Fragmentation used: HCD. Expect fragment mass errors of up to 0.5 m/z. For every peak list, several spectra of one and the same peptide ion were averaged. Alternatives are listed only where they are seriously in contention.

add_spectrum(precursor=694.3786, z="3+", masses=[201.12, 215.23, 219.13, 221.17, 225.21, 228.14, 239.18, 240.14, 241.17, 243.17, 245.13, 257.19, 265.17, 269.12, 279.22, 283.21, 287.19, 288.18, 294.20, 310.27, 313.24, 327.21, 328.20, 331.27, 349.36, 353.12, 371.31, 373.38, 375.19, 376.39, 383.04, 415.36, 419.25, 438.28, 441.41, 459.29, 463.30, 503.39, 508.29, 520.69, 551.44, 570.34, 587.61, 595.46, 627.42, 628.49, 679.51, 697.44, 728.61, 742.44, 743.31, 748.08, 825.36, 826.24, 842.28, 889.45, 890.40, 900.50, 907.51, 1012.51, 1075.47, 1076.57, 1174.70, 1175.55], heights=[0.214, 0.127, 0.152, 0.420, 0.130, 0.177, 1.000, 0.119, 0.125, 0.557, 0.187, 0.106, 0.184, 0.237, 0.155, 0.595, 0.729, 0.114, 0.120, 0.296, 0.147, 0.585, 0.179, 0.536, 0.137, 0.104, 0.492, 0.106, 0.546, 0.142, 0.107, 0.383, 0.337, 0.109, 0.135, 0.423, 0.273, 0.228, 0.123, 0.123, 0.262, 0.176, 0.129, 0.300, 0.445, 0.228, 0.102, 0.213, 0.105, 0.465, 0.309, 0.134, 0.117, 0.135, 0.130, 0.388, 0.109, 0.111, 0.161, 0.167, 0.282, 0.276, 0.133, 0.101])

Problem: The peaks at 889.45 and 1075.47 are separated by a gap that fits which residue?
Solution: The difference is 186.02, which corresponds to tryptophan (W), residue mass 186.08.

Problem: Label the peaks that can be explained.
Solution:
ion	m/z
b2	215.23
b3-H2O	310.27
b4	441.41
b5-H2O	551.44
y5	570.34
y6	627.42
y6 isotope	628.49
b6-H2O	679.51
b6	697.44
y7	742.44
y8	889.45
y8 isotope	890.40
b8	907.51
y9	1075.47
y10	1174.70
y10 isotope	1175.55

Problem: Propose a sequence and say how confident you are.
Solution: ITLLQQPLVWM[Oxidation]DGPANLR (prob. 99%)

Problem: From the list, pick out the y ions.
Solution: y5, y6, y7, y8, y9 and y10.

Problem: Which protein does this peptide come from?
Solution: Omega-amidase YafV (yafV, Q47679), residues 6 to 23.

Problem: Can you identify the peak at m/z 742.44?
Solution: At m/z 742.44: y7, corresponding to the last 7 residues (DGPANLR), charge 1+.